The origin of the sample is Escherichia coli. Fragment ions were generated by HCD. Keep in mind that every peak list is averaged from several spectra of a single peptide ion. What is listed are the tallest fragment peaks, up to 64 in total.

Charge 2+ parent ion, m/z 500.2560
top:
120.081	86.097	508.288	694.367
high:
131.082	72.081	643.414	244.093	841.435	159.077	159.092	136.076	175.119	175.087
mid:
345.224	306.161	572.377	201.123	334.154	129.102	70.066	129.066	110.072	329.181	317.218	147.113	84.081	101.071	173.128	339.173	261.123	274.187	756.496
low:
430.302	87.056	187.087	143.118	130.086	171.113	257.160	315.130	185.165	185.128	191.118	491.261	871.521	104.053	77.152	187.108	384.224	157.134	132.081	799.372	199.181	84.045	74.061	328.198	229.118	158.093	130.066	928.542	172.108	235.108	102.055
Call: SAFWYAVR [confident, 99%]
PTMs: none | Backbone bonds with an ion: 6 of 7 | Source protein: Maltose/maltodextrin-binding periplasmic protein (malE, P0AEX9) | Protein positions: 363-370 | Protein's organism: Escherichia coli | Stretches of unproven order: S1-A2
Interpreted peaks:
y1: 175.119
y2: 274.187
y3: 345.224
y4: 508.288
y5: 694.367
y6: 841.435
b2: 159.077
y1-NH3: 158.093
y2-NH3: 257.160
y3-NH3: 328.198
y5-NH3 2+: 339.173
a2: 131.082
int AV-CO: 143.118
int AV: 171.113
int YA: 235.108
int FW-CO: 306.161
int FW: 334.154
Imm-V: 72.081
Imm-F: 120.081
Imm-Y: 136.076
Imm-W: 159.092